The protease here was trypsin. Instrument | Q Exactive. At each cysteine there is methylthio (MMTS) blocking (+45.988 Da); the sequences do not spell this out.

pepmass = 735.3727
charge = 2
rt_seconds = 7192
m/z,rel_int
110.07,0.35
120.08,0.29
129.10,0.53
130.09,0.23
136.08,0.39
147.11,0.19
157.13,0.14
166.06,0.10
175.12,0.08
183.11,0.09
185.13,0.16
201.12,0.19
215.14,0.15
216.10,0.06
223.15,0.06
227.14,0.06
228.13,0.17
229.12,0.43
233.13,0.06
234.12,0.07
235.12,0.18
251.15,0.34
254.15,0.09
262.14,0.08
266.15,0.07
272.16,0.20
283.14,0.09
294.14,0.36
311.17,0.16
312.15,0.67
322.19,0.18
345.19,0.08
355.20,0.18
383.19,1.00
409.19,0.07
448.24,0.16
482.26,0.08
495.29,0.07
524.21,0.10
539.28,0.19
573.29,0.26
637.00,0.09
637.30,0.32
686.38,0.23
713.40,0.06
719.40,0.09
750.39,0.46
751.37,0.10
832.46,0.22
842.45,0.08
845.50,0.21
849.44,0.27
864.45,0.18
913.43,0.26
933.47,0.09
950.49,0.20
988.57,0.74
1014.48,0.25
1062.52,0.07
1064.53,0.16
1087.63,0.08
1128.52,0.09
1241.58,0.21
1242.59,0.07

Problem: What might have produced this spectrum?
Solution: IDLNTYIIDM[Oxidation]SR, fairly high, 90%

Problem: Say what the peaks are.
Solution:
750.39 y6
229.12 b2
136.08 imm. Y
637.30 y5
849.44 y7-CH4SO
913.43 y7
573.29 y5-CH4SO
1014.48 y8
686.38 y6-CH4SO
950.49 y8-CH4SO
201.12 a2
539.28 b5-H2O
1064.53 y9-CH4SO
524.21 y4
1128.52 y9
175.12 y1
345.19 y3-CH4SO
409.19 y3

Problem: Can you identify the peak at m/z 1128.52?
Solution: That peak, m/z 1128.52, is y9: the last 9 residues (NTYIIDMSR), charge 1+.

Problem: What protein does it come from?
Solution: Importin subunit beta-2 (KAP104, P38217), residues 770 to 781.

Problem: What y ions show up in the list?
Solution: y1, y3, y4, y5, y6, y7, y8 and y9.